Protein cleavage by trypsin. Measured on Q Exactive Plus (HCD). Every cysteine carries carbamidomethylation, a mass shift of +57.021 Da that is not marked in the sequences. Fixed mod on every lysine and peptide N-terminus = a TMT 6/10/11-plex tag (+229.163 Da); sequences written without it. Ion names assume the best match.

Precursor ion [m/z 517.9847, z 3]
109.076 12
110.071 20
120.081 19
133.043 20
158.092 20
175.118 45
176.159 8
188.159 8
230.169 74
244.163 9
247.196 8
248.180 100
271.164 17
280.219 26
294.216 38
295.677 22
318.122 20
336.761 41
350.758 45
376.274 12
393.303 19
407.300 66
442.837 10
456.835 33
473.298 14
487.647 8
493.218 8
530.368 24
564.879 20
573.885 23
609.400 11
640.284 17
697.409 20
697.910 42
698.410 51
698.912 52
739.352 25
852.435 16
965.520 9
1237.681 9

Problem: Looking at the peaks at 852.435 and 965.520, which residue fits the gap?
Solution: With a residue mass of 113.084, leucine or isoleucine (L/I) matches the gap of 113.085.

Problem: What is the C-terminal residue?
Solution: R (arginine).

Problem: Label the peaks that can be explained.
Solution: 120.081 imm F; 133.043 imm C(cam); 158.092 y1-17; 175.118 y1; 230.169 whole tag; 294.216 b1^2; 318.122 y2-17; 350.758 b2^2; 407.300 b3^2; 456.835 b4^2; 493.218 y4; 530.368 b5^2; 564.879 b6-18^2; 573.885 b6^2; 609.400 b7^2; 640.284 y5; 739.352 y6; 852.435 y7; 965.520 y8

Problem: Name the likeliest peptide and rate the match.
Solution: KIIVFSACR
Estimated confidence: 0.99

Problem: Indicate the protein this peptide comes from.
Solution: Rho GTPase-activating protein 1 (Arhgap1, Q5FWK3), residues 84 to 92.